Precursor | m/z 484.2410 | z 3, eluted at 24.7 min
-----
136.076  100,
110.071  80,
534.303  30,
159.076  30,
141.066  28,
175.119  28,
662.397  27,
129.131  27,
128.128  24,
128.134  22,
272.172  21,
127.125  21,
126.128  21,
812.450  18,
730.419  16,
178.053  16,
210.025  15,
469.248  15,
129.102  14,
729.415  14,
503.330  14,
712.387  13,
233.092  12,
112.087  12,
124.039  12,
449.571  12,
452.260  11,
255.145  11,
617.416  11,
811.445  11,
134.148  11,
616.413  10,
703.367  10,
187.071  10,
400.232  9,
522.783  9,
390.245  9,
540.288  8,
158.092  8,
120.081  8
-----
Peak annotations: 175.12 is y1+; 272.17 is y2+; 534.30 is y4+; 662.40 is y5+; 400.23 is y6++; 522.78 is y9++; 158.09 is y1-NH3+; 255.15 is y2-NH3+; 141.07 is int. AS-H2O; 159.08 is int. AS; 110.07 is imm(H); 112.09 is imm(R-NH3); 136.08 is imm(Y)
Call: YNEASSHKYVPR
Conf.: firm
Modifications: none | Chemical formula: C64H95N19O20 | Theoretical neutral mass: 1449.7001 Da | Protein: Tubulin beta-3 chain (Tubb3, Q9ERD7) | Protein positions: 51-62 | Organism: Mus musculus

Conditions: Species in the dataset: Acyrthosiphon pisum and Mus musculus. The sample: material: tissue membrane protein fraction (pooled TMT mix of six tissues); tmt channels: kidney, heart, brain, liver, brown adipose tissue, white adipose tissue (2 replicates each), tissue mixture; extract: SDC-ACE enriched de-palmitoylated peptides; method: TMTpro labelling, high pH RP fractionation, Orbitrap Exploris 480, HCD; fraction: high pH fraction 03. Protein cleavage by trypsin. Peptide fragmentation: HCD.